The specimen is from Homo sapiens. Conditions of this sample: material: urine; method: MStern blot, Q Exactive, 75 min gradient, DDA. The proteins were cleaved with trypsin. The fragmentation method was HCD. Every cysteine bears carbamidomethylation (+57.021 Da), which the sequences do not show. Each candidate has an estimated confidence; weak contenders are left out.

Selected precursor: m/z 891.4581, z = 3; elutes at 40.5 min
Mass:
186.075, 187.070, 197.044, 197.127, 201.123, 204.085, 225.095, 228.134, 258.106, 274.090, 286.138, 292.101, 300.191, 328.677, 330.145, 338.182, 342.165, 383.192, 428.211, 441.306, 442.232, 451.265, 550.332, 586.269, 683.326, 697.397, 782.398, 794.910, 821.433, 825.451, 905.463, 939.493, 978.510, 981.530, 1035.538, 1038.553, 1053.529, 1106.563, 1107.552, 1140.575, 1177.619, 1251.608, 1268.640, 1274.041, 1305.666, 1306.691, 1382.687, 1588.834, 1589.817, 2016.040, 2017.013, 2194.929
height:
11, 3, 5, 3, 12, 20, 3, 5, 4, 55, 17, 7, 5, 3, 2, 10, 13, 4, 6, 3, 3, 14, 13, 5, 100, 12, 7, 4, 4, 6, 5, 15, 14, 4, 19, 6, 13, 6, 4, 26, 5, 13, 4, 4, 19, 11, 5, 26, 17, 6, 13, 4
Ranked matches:
* AVDAALKKYNSQNQSNNQFVLYR via the M+1 peak (very likely, 85%)
Monoisotopic mass: 2670.3514 Da
Explained intensity: 44%
Backbone bonds with an ion: 12 of 22
Observed mass: 2671.352 Da (M+1 peak)
Annotated peaks: int(DA) = 187.070, int(DAA) = 258.106, b3 = 286.138, y2 = 338.182, b5 = 428.211, y3 = 451.265, y4 = 550.332, y11-NH3²⁺ = 683.326, y5 = 697.397, y6 = 825.451, y7 = 939.493, y8 = 1053.529, y9 = 1140.575, y10-NH3 = 1251.608, y10 = 1268.640, y11 = 1382.687